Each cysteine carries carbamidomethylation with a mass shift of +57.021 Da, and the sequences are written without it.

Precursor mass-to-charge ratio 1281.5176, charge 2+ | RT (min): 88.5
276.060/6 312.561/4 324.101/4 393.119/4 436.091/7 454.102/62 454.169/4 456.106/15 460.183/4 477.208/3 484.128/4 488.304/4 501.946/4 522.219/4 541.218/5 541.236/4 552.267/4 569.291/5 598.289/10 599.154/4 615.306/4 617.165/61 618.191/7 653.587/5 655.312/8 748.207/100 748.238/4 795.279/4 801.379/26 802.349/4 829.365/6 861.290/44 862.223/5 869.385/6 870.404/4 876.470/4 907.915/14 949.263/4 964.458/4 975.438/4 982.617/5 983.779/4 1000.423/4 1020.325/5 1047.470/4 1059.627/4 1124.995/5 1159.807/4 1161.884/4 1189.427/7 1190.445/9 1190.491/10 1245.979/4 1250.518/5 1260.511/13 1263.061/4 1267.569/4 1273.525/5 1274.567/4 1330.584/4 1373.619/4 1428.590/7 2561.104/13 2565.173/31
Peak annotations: {"y(3)+ +CCD": 454.102, "y(4)+ +Y": 617.165, "y(5)+ +M": 748.207, "y(6)+ +I": 861.290, "y(9)+ +NDV": 1189.427, "b(7)+": 801.379, "b(13)+": 1373.619, "y(2)-H2O+": 276.060, "y(3)-H2O+": 436.091, "y(4)-H2O+": 599.154, "internal-YC": 324.101, "internal-YCC": 484.128}
Plausible peptides:
* IEEPQGFGDDTALNDVIMYCCD - 90%
Modifications: only the fixed ones | Explained intensity: 51% | Bonds covered: 6 of 21

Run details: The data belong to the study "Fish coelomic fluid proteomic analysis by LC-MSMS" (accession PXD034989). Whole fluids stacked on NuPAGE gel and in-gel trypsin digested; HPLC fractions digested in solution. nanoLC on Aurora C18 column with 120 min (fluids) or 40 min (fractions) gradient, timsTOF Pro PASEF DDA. The digest was prepared with trypsin. Acquisition was done on timsTOF Pro.